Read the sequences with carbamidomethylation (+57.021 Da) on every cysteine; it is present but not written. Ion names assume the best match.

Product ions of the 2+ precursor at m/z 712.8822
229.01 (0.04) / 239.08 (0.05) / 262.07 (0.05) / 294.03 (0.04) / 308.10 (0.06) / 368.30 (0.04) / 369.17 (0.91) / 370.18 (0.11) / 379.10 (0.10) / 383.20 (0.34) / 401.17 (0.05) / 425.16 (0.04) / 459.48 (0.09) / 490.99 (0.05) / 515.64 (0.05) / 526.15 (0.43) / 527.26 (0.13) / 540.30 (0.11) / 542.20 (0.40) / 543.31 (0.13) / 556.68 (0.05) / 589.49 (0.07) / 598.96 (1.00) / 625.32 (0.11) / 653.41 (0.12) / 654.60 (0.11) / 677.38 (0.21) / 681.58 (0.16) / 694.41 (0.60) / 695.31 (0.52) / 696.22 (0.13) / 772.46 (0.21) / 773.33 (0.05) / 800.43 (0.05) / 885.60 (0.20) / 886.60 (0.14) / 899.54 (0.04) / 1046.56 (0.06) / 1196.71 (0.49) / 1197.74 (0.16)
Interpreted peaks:
y3	379.10
y4	526.15
y5	625.32
y6	772.46
y7	885.60
y10	1196.71
y10²⁺	598.96
b2	229.01
b5	540.30
b6	653.41
b7	800.43
b8	899.54
b9	1046.56
b3-H2O	308.10
y4 13C	527.26
y6 13C	773.33
y7 13C	886.60
y10 13C	1197.74
Rank 1: [+26.0157]-TTPDVIFVFGFR 0.85
Mods: an acetaldehyde adduct on the N-terminus
Precursor mass error: -0.1 ppm
Share of listed intensity explained: 45%
Protein: Small ribosomal subunit protein eS24 (RPS24, P62847)
Protein positions: 50-61
Observed mass: 1423.750 Da

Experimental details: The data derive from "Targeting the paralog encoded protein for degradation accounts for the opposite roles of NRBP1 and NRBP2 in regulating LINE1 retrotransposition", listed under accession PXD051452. Species: Homo sapiens. Recorded for this sample: strain: MCF-7; material: cells; extract: immunoprecipitate, in-gel trypsin digest. Proteolysis: trypsin. The fragment scans are low resolution (about ±0.5 m/z).